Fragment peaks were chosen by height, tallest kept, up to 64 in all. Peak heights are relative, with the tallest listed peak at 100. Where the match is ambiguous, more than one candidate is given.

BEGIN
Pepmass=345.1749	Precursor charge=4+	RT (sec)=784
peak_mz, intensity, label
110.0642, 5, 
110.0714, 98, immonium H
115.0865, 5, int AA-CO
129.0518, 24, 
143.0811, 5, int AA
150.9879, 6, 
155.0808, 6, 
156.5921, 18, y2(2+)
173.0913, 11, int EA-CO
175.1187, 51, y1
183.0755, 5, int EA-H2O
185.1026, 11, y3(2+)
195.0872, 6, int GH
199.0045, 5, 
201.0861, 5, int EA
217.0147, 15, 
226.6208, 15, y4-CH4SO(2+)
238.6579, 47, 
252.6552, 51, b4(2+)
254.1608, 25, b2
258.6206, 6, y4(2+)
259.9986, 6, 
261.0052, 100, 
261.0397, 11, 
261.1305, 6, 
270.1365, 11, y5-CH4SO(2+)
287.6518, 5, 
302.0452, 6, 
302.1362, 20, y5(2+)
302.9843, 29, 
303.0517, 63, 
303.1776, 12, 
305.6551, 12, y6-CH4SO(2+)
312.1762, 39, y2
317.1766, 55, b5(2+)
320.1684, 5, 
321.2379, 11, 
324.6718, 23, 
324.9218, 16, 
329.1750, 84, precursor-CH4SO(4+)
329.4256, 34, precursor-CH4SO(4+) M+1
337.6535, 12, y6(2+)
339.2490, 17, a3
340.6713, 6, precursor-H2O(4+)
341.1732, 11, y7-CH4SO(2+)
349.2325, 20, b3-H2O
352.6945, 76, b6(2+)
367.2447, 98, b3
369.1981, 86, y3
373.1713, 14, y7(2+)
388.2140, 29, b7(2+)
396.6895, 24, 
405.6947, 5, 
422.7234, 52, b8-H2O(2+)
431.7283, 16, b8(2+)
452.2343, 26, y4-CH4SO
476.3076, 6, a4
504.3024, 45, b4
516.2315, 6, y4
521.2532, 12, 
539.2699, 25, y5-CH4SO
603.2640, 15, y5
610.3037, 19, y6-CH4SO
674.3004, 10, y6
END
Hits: {"RPLHEAASM[Oxidation]GHR": "very high, 99%"}
Chemical formula: C56H92N22O17S | Calculated monoisotopic mass: 1376.6732 Da | Mass error: -1.9 ppm | Share of listed intensity explained: 72% | Source protein: Ankyrin repeat domain-containing protein 16 (ANKRD16, Q6P6B7) | Protein positions: 73-84 | Protein's organism: Homo sapiens | Order not shown by the fragments: R1-P2

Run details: Sampled organism(s): Homo sapiens. Proteins were cut into peptides with trypsin. Fragmentation: HCD.